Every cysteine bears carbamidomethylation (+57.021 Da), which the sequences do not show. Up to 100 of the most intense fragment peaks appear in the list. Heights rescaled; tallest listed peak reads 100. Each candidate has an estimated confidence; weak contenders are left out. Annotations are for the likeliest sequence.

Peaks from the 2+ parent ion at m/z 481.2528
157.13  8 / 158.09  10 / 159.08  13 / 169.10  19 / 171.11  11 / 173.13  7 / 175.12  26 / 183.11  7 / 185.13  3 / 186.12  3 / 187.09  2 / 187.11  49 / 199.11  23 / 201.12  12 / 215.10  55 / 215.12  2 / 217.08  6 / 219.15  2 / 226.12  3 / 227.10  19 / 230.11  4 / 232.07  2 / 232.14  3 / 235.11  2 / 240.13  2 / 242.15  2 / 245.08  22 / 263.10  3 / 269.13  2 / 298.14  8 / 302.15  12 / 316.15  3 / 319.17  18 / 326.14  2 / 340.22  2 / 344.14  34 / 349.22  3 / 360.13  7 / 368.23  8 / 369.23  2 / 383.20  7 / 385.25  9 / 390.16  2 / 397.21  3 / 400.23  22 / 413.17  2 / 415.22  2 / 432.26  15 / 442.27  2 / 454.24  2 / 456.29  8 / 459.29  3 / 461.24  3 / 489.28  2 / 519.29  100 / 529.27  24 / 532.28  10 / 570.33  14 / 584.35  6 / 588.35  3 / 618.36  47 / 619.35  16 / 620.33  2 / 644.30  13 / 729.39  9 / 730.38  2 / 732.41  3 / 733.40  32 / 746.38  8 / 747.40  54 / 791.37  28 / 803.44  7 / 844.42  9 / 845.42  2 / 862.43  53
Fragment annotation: 175.12 -> y1 +R; 232.14 -> y2 +G; 319.17 -> y3 +S; 432.26 -> y4 +L; 519.29 -> y5 +S; 618.36 -> y6 +V; 747.40 -> y7 +E; 862.43 -> y8 +D; 215.10 -> b2 +VD; 344.14 -> b3 +E; 158.09 -> y1-NH3; 302.15 -> y3-NH3; 729.39 -> y7-H2O; 326.14 -> b3-H2O; 187.11 -> a2; 316.15 -> a3; 173.13 -> int SL-CO; 183.11 -> int SL-H2O; 201.12 -> int SL; 217.08 -> int DE-CO; 245.08 -> int DE
Best hit: VDEVSLSGR (99%)
Elemental formula: C39H68N12O16
Calculated monoisotopic mass: 960.4876 Da
Mass error: +3.6 ppm
Bonds covered: 8 of 8
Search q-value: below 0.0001
Organism: Pseudomonas aeruginosa
Stretches of unproven order: none
Likely interfering peptide: GRIEKLDVASQAR (3+), giving 461.24 -> y4; 532.28 -> y5; 584.35 -> b5; 746.38 -> y7

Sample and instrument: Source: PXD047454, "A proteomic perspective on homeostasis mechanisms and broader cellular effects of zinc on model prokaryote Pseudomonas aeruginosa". The sample is from Pseudomonas aeruginosa PAO1. Sample conditions: material: cells; medium: M9 minimal medium; time: 16 h (mid-log phase). Enzyme: trypsin. Run on Q Exactive.